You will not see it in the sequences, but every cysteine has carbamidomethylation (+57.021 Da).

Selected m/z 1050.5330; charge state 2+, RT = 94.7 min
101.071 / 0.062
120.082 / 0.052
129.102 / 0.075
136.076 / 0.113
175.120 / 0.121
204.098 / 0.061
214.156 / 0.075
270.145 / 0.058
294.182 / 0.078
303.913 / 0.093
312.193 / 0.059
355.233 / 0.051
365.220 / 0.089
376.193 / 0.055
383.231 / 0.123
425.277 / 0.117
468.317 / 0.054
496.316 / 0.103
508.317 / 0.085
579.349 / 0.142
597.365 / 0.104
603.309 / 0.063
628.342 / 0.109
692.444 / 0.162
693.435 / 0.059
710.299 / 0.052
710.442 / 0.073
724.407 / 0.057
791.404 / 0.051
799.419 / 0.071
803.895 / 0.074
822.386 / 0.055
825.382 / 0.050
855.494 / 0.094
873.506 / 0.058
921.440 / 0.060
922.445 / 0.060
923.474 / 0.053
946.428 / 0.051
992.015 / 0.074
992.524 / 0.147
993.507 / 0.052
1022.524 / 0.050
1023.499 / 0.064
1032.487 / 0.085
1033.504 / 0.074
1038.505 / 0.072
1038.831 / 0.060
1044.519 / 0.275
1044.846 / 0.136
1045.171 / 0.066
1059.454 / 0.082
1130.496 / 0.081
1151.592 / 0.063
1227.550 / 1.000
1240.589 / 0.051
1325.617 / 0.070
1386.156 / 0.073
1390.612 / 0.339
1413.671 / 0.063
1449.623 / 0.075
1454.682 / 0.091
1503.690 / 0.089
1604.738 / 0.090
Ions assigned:
- 175.120: y1+
- 603.309: y5+
- 1059.454: y9+
- 1130.496: y10+
- 1227.550: y11+
- 1390.612: y12+
- 1503.690: y13+
- 1604.738: y14+
- 270.145: b3+
- 383.231: b4+
- 496.316: b5+
- 597.365: b6+
- 710.442: b7+
- 873.506: b8+
- 365.220: b4-H2O+
- 579.349: b6-H2O+
- 692.444: b7-H2O+
- 855.494: b8-H2O+
- 355.233: a4+
- 468.317: a5+
- 294.182: int(PTL-H2O)
- 312.193: int(PTL)
- 425.277: int(PTLL)
- 136.076: imm(Y)
Candidate: APTLLTLYPAPDEDEAVER, 99%
Modified residues: none | Theoretical neutral mass: 2099.0423 Da | Precursor mass error: +4.4 ppm | Explained intensity: 53% | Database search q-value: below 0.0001 | Measured neutral mass: 2099.051 Da | Order taken from the database: A1-T3, P11-D14, E15-E18

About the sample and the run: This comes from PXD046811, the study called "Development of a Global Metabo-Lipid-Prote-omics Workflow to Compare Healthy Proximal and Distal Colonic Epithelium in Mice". Sample origin: Mus musculus. enzyme=trypsin. Setup: Q Exactive HF-X, HCD.